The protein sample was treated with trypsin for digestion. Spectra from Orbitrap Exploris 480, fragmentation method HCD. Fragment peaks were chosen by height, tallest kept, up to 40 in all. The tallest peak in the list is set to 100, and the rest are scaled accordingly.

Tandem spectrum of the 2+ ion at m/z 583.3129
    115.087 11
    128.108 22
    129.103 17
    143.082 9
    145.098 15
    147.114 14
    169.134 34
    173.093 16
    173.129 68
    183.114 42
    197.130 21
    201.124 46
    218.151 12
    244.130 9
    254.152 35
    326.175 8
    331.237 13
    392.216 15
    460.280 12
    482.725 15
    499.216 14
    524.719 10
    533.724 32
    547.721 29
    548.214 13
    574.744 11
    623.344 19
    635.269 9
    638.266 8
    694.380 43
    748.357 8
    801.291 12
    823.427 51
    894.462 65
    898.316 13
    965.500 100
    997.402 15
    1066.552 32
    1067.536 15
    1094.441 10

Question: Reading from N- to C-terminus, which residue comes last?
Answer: Lysine, written K.

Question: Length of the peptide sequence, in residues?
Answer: It contains 11 residues.

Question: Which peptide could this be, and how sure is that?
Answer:
- VTAAEAYELAK [99%]

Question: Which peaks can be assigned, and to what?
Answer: 115.087 (internal AA-CO) | 129.103 (y1-H2O) | 143.082 (internal AA) | 145.098 (internal TA-CO) | 147.114 (y1) | 173.093 (internal TA) | 173.129 (a2) | 183.114 (b2-H2O) | 201.124 (b2) | 218.151 (y2) | 244.130 (internal TAA) | 254.152 (b3-H2O) | 331.237 (y3) | 460.280 (y4) | 623.344 (y5) | 694.380 (y6) | 823.427 (y7) | 894.462 (y8) | 965.500 (y9) | 1066.552 (y10)

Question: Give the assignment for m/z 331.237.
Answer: m/z 331.237, ion y3, the last 3 residues (LAK), charge 1+.

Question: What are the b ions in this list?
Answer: b2.